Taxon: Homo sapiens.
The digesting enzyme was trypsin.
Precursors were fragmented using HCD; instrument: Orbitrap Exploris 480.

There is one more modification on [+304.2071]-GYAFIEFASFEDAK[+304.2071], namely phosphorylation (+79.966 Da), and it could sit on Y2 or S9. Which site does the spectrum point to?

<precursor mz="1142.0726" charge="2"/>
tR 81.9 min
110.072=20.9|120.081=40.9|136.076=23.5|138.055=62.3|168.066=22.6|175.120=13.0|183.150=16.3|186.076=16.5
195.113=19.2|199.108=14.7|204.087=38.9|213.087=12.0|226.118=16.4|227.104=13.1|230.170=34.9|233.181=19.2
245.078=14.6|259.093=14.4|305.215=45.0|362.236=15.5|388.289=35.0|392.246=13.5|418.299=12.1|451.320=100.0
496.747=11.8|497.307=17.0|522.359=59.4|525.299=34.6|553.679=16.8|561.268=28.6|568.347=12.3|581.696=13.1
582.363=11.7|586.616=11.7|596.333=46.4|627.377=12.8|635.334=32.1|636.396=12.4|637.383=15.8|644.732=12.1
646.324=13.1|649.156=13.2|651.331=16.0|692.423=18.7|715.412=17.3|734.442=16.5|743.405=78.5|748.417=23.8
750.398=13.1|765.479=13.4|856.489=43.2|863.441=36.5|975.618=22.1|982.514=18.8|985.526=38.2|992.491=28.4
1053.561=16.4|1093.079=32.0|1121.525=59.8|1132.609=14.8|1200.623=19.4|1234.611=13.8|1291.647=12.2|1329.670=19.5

The residue carrying it is S9: [+304.2071]-GYAFIEFAS[+79.9663]FEDAK[+304.2071]. b3 at 596.333, b4 at 743.405 and b5 at 856.489: consistent with S9, not with Y2.

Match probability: 90%
Peaks accounted for: 120.081 F immonium | 136.076 Y immonium | 245.078 int ED | 305.215 intact tag | 362.236 b1 | 451.320 y1 | 497.307 a2 | 522.359 y2 | 525.299 b2 | 568.347 a3 | 596.333 b3 | 637.383 y3 | 715.412 a4 | 743.405 b4 | 748.417 y4-H2O | 856.489 b5 | 982.514 y6-H3PO4 | 985.526 b6 | 1053.561 y7-H3PO4 | 1093.079 p-H3PO4^2 | 1132.609 b7 | 1200.623 y8-H3PO4 | 1329.670 y9-H3PO4